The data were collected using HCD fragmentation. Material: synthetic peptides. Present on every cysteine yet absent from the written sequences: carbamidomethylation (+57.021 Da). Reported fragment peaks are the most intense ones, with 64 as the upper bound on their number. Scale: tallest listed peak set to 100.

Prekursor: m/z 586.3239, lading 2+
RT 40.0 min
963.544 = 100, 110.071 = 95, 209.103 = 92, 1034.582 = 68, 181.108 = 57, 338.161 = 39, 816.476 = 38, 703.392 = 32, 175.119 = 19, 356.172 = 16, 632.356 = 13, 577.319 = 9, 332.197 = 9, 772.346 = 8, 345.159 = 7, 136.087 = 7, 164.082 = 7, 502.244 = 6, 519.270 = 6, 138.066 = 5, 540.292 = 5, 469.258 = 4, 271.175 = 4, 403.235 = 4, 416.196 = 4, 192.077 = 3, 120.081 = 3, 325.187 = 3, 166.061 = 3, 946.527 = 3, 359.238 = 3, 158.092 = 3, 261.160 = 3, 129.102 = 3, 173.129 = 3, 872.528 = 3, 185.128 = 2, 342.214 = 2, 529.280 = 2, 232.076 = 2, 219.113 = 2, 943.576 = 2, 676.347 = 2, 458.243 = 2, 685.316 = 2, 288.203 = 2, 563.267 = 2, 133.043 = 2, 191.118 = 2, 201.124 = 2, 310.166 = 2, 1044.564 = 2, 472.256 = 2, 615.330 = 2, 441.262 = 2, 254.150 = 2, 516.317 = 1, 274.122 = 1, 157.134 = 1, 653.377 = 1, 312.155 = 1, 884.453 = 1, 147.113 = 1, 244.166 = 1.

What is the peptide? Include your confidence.
HAFLALCALR [confident]

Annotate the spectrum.
Imm-H = 110.07; Imm-F = 120.08; Imm-C(cam) = 133.04; LA-CO internal = 157.13; y1-NH3 = 158.09; y1 = 175.12; a2 = 181.11; LA internal = 185.13; AF-CO internal = 191.12; b2 = 209.10; AF internal = 219.11; CA internal = 232.08; FL internal = 261.16; y2-NH3 = 271.18; LC internal = 274.12; y2 = 288.20; AFL internal = 332.20; b3-H2O = 338.16; y3-NH3 = 342.21; ALC internal = 345.16; b3 = 356.17; y3 = 359.24; AFLA internal = 403.24; ALCA internal = 416.20; a4 = 441.26; LALC internal = 458.24; b4 = 469.26; y4-NH3 = 502.24; y4 = 519.27; b5 = 540.29; parent-H2O(2+) = 577.32; y5-NH3 = 615.33; y5 = 632.36; b6 = 653.38; y6 = 703.39; y7 = 816.48; b8 = 884.45; y8-NH3 = 946.53; y8 = 963.54; y9 = 1034.58

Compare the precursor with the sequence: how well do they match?
A theoretical m/z of 586.3239 puts the error at +0.1 ppm.

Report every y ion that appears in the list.
y1, y2, y3, y4, y5, y6, y7, y8 and y9.

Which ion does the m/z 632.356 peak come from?
m/z: 632.356 | Ion: y5 | Description: the last 5 residues (LCALR), charge 1+

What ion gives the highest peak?
m/z 963.544 is assigned as y8, that is, the last 8 residues (FLALCALR), charge 1+.